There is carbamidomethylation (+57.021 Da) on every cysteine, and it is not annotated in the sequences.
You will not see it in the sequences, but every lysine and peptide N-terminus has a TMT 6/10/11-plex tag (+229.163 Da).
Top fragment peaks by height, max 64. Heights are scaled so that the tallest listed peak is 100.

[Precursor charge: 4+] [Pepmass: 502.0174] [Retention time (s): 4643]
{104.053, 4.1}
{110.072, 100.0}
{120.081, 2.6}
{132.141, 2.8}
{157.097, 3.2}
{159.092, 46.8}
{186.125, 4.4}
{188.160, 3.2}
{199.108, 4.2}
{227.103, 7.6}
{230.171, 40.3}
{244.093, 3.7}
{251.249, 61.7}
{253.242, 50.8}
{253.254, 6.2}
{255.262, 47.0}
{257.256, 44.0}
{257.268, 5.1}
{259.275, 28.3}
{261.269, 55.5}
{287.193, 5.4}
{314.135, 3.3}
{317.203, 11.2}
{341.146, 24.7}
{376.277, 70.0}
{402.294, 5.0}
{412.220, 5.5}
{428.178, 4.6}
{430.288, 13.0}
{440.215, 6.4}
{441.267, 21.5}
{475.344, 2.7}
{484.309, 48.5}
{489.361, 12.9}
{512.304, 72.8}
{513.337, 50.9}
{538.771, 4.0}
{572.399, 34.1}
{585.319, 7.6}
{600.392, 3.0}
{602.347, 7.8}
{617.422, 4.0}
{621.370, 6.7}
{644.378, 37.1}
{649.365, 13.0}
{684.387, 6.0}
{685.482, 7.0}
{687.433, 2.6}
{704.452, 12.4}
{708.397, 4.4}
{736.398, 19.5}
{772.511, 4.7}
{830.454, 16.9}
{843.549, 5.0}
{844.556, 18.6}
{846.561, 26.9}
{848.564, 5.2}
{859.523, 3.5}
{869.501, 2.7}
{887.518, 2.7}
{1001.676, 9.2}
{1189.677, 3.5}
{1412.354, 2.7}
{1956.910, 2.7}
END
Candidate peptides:
1. GPGAHSPENVWMHK	very high, 99%
Formula: C84[13C]8H139N23[15N]2O23S
Precursor error: -0.0 ppm
Cleavages seen: 10 of 13
Protein: Outer dense fiber protein 3 (MGAL_10B080979, A0A8B6DGA0)
Location: 214-227
Taxon: Mytilus galloprovincialis
Neutral mass: 2004.040 Da
Termini: one end was not made by the enzyme
Labelled peaks:
104.053 → M immonium
110.072 → H immonium
159.092 → W immonium
199.108 → PE-CO internal
227.103 → PE internal
230.171 → tag ion
244.093 → EN internal
287.193 → b1
314.135 → SPE internal
341.146 → PEN internal
376.277 → y1
428.178 → SPEN internal
440.215 → PENV internal
441.267 → b3
484.309 → a4
512.304 → b4
513.337 → y2
538.771 → b9 2+
621.370 → a5
644.378 → y3
649.365 → b5
708.397 → a6
736.398 → b6
830.454 → y4

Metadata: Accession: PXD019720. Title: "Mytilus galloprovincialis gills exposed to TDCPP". The biological material was derived from Mytilus galloprovincialis. Sample details: run type: fraction series; material: gills; mixed conditions: control, solvent control (acetone) and TDCPP 10 µg/L at 7 and 28 days; extract: high pH reversed-phase peptide fraction; fraction: fraction 6. Digestion: trypsin. These spectra were measured on LTQ Orbitrap Elite.